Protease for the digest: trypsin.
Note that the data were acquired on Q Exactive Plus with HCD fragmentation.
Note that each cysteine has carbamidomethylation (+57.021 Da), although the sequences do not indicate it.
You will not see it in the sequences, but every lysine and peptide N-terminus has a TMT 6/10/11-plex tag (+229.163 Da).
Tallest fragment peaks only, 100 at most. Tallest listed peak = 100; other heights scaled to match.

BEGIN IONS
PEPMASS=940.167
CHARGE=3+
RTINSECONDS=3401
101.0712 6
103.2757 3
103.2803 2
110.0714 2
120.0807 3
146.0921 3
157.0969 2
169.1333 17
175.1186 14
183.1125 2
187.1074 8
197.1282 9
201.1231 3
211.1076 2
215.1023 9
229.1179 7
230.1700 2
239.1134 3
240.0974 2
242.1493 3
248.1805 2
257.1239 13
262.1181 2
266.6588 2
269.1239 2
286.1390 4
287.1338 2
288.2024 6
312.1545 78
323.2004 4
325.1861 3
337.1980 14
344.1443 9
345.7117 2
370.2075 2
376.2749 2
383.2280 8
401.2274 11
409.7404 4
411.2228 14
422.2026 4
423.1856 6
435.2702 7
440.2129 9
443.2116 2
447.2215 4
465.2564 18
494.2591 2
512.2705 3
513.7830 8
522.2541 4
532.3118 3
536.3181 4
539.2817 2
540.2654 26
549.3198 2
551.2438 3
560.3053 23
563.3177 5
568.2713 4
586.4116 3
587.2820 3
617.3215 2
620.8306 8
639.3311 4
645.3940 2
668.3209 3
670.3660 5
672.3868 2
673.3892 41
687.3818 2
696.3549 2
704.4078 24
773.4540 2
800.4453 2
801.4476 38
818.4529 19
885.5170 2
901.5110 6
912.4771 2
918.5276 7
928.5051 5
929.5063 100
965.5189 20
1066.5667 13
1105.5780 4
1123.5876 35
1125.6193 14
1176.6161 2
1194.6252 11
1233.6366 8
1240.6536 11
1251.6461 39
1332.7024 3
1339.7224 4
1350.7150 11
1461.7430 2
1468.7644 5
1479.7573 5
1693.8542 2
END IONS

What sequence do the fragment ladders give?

The neutral mass calculated from the precursor m/z 940.167 and charge 3+ is 2817.479 Da.

y ladder, starting at 19.018 for water plus a proton, read from the C-terminus:
y1 175.1186: +156.1008 = R
y2 288.2024: +113.0838 = L/I
y3 435.2702: +147.0678 = F
y4 536.3181: +101.0479 = T
y6 704.4078: +168.0897 = a gap (could be A + P, in either order)
y7 818.4529: +114.0451 = N
y8 965.5189: +147.0660 = F
y9 1066.5667: +101.0478 = T
y10 1123.5876: +57.0209 = G
y11 1194.6252: +71.0376 = A
y12 1251.6461: +57.0209 = G
y13 1350.7150: +99.0689 = V
y14 1479.7573: +129.0423 = E
y16 1693.8542: +214.0969 = a gap (could be D + V, in either order)
Beyond the last y ion, up to the whole peptide (MH+): 1124.63 = residues left unassigned

The b series is read from the N-terminus and starts from a proton (1.007):
b2 447.2215: +446.2142 = a gap (could be C(+57.02) + G, after taking off the terminal +229.16, in either order)
b3 560.3053: +113.0838 = L/I
b4 673.3892: +113.0839 = L/I
b5 801.4476: +128.0584 = Q
b6 929.5063: +128.0587 = Q
b8 1125.6193: +196.1130 = a gap (could be P + V, in either order)
b9 1240.6536: +115.0343 = D
b10 1339.7224: +99.0688 = V
b11 1468.7644: +129.0420 = E

Result: <446.2142>LLQQ<196.1130>DVEVGAGTFN<168.0897>TFLR, incomplete where a mass is shown. L stands for leucine or isoleucine, which have the same mass.

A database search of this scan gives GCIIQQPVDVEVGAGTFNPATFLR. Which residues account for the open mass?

446.2142: [TMT6plex]-GC[Carbamidomethyl], 446.215 by calculation
196.1130: PV, 196.121 by calculation
168.0897: PA, 168.090 by calculation
Whole peptide: calculated 2817.469 Da, measured 2817.479.

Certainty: high
Peak identities:
imm Q	101.0712
imm F	120.0807
internal VG	157.0969
internal PV-CO	169.1333
y1	175.1186
internal VD-CO	187.1074
internal PV	197.1282
internal VE-CO	201.1231
internal VE-H2O	211.1076
internal VD	215.1023
internal VE	229.1179
intact tag	230.1700
internal IQ	242.1493
internal QQ	257.1239
internal FN	262.1181
internal EVG	286.1390
internal GAGT	287.1338
y2	288.2024
internal PVD	312.1545
internal QPV	325.1861
internal DVE	344.1443
internal IQQ	370.2075
internal PVDV	411.2228
y3	435.2702
internal QPVD	440.2129
internal VDVE	443.2116
b2	447.2215
a3	532.3118
y4	536.3181
internal PVDVE	540.2654
b3	560.3053
y12-H2O^2	617.3215
internal PVDVEV	639.3311
a4	645.3940
b4	673.3892
y6-NH3	687.3818
y6	704.4078
a5	773.4540
y7-H2O	800.4453
b5	801.4476
y7	818.4529
a6	901.5110
b6-NH3	912.4771
b6	929.5063
y8	965.5189
y9	1066.5667
y10-H2O	1105.5780
y10	1123.5876
b8	1125.6193
y11-H2O	1176.6161
y11	1194.6252
y12-H2O	1233.6366
b9	1240.6536
y12	1251.6461
y13-H2O	1332.7024
b10	1339.7224
y13	1350.7150
y14-H2O	1461.7430
b11	1468.7644
y14	1479.7573
y16	1693.8542